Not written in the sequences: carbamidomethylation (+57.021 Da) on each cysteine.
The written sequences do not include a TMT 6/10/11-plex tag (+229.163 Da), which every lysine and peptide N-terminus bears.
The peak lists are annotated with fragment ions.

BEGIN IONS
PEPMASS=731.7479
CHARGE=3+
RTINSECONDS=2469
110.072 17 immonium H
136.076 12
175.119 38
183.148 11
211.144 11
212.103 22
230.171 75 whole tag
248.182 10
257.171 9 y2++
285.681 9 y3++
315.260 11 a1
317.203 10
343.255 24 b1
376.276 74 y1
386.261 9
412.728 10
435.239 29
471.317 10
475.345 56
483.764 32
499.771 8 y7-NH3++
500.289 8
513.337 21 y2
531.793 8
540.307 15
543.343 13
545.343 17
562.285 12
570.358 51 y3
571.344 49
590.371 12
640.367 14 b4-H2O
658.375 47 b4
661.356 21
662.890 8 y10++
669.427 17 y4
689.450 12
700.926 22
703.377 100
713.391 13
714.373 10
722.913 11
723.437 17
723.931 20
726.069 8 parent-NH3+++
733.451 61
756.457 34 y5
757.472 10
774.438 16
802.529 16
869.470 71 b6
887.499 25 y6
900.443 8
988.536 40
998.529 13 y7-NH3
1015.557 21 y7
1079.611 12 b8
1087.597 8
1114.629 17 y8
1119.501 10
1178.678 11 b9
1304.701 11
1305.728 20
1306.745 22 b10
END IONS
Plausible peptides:
- INSNPNPLVQMSVGHK - firm, 98%
Modified residues: only the fixed ones
Chemical formula: C90[13C]8H163N25[15N]2O27S
Theoretical neutral mass: 2192.2142 Da
Share of listed intensity explained: 43%
Bond coverage: 11 of 15
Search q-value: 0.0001
Neutral mass: 2192.222 Da
Order not shown by the fragments: N2-N4, P5-N6, P7-L8

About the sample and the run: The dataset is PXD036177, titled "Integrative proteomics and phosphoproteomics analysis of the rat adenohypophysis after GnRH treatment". The sample was obtained from Rattus norvegicus. Recorded for this sample: material: adenohypophysis; multiplexed conditions: negative control and GnRH (gonadorelin) treated. Protein digestion was performed with trypsin. Instrument and fragmentation method: Q Exactive HF, HCD.